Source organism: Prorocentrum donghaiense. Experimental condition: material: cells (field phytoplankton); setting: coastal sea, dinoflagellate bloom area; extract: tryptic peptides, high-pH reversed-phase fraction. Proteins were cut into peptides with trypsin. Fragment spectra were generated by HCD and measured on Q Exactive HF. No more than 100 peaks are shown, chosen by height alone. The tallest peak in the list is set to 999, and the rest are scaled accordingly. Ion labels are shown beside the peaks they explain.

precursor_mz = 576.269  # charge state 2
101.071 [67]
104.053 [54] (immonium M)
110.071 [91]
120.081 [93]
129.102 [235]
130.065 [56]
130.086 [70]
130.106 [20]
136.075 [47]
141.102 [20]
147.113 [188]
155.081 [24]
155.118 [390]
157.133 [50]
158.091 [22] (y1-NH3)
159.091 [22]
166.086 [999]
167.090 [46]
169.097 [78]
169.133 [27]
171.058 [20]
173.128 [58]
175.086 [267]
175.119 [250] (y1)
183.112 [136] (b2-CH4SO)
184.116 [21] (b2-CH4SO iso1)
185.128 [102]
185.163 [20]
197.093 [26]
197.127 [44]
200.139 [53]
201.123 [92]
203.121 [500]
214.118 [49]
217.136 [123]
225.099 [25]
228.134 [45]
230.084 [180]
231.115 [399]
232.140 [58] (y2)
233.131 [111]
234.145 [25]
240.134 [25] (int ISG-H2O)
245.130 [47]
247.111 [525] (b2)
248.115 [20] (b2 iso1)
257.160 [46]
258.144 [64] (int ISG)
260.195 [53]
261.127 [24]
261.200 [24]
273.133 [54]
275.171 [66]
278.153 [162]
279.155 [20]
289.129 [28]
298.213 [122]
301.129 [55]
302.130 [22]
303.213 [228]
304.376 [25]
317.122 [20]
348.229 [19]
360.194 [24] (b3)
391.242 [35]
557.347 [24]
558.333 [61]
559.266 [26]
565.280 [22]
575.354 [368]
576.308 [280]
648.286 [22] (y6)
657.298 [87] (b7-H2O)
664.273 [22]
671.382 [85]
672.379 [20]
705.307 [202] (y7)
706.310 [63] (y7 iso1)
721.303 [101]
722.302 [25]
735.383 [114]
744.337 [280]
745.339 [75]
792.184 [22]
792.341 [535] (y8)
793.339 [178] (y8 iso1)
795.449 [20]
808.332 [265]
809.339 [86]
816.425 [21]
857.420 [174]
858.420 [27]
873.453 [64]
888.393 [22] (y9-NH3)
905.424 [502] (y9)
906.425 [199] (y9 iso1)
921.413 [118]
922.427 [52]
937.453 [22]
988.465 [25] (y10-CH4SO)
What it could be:
1. VM[+15.9949]ISGGNNMGR (99%)
Modified residues: oxidation on M2
Elemental formula: C44H78N16O16S2
Calculated monoisotopic mass: 1150.5223 Da
Matched intensity: 27%
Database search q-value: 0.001
Residues whose order the peaks leave open: V1-M2, G6-M9